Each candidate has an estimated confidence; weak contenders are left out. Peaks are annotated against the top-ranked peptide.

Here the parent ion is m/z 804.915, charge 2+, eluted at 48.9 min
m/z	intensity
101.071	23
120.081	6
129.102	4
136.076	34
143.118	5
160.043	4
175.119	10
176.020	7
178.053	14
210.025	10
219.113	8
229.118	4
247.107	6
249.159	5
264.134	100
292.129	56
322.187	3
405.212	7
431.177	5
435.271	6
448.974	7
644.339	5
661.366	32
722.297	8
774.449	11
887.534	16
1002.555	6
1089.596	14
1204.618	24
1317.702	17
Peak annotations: {"175.119": "y1", "322.187": "y2", "435.271": "y3", "661.366": "y5", "774.449": "y6", "887.534": "y7", "1002.555": "y8", "1089.596": "y9", "1204.618": "y10", "1317.702": "y11", "292.129": "b2", "405.212": "b3", "722.297": "b6", "644.339": "y5-NH3", "101.071": "a1", "264.134": "a2", "229.118": "int(ID)", "431.177": "int(IDSD)", "120.081": "F immonium", "136.076": "Y immonium"}
Best match: [+57.0215]-AYIDSDLLPELFR (medium)
Precursor neutral mass: 1607.815 Da

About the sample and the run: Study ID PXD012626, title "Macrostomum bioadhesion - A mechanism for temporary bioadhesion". Organism of origin: Macrostomum lignano. Experimental condition: strain: DV1; material: adhesive footprints. Digested with trypsin. These are HCD spectra acquired on Q Exactive.